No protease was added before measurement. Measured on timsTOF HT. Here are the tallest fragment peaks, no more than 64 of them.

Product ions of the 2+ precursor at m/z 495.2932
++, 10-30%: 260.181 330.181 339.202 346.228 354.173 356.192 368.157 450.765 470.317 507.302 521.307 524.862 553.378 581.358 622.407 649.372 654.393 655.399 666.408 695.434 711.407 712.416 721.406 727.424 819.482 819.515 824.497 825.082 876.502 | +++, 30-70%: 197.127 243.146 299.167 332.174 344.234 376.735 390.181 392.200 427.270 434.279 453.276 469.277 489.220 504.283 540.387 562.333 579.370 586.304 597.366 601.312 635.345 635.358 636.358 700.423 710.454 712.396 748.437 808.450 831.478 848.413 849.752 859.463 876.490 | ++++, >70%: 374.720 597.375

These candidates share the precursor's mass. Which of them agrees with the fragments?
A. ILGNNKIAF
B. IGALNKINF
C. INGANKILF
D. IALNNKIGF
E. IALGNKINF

IGALNKINF (B). Series b and y, matched ions: 2 for A, 9 for B, 4 for C, 3 for D and 7 for E.

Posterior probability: 98%
Explained peaks: 356.192 is GALN internal, 374.720 is y6^2, 469.277 is b5, 504.283 is y4-NH3, 521.307 is y4, 597.375 is b6, 635.345 is y5, 710.454 is b7, 748.437 is y6, 824.497 is b8, 859.463 is y8-NH3, 876.490 is y8